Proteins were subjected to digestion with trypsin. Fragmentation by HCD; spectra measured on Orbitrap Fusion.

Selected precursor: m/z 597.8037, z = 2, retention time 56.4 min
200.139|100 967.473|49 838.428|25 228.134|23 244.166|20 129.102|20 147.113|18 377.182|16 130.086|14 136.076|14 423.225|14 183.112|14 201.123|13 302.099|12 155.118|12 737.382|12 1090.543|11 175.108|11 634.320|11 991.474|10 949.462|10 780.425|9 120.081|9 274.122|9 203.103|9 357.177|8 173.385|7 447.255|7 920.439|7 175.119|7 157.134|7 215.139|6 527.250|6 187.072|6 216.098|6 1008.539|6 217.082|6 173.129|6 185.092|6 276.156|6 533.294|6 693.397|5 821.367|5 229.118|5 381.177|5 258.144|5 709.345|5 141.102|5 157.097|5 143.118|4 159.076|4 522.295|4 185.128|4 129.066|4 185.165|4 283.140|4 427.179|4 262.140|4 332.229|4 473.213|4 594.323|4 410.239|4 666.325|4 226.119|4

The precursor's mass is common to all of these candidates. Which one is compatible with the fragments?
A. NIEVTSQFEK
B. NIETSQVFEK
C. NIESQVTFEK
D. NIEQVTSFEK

NIETSQVFEK, choice B.

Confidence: very strong, 99%
Identified fragments:
y1: 147.113
y2: 276.156
y3: 423.225
y4: 522.295
y6: 737.382
y7: 838.428
y8: 967.473
b2: 228.134
b3: 357.177
y1-H2O: 129.102
y1-NH3: 130.086
y2-H2O: 258.144
y8-H2O: 949.462
b5-H2O: 527.250
a2: 200.139
int. SQ: 216.098
Imm-F: 120.081